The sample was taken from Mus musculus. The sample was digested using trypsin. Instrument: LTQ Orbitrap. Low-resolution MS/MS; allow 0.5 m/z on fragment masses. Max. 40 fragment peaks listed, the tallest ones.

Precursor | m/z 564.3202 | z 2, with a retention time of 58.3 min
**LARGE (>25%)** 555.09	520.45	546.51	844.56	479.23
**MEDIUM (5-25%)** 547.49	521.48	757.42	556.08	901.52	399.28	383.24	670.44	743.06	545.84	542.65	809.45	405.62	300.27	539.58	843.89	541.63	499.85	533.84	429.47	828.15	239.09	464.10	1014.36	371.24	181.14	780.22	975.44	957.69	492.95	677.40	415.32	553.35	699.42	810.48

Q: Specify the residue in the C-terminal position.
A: Lysine, i.e. K.

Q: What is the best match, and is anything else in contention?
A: LGISSLQEFK[Label:13C(6)] - confident

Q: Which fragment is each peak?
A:
300.27  y2
371.24  b4
429.47  y3
479.23  y8^2
553.35  b6-18
555.09  precursor-18^2
670.44  y5
699.42  b7
757.42  y6
844.56  y7
975.44  b9

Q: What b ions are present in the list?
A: b4, b7 and b9.

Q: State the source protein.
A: Tumor protein D52 (Tpd52, Q62393), residues 110 to 119.

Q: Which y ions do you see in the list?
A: y2, y3, y5, y6, y7 and y8.